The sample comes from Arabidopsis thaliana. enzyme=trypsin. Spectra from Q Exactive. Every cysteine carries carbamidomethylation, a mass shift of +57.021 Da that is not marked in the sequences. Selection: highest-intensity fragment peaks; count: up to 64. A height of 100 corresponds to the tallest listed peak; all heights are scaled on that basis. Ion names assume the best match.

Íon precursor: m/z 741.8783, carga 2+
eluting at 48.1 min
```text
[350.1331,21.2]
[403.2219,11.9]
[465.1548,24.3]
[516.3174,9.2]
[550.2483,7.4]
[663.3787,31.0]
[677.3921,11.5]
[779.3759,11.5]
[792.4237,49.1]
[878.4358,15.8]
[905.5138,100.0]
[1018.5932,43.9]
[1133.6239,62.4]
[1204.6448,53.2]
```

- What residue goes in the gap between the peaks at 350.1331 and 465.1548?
  The residue matching the gap of 115.0217 is aspartate (D), residue mass 115.0269.

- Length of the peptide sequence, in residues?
  The peptide has 12 residues.

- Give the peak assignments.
  905.5138 y7+ | 1133.6239 y9+ | 1204.6448 y10+ | 792.4237 y6+ | 1018.5932 y8+ | 663.3787 y5+ | 465.1548 b4+ | 350.1331 b3+ | 403.2219 y3+ | 516.3174 y4+

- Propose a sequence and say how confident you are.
  DYADILEFLVER - firm, 99%

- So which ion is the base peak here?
  Peak m/z 905.5138 -> y7+: the last 7 residues (LEFLVER), charge 1+.

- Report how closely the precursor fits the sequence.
  The calculated m/z is 741.8774, so the error is +1.2 ppm.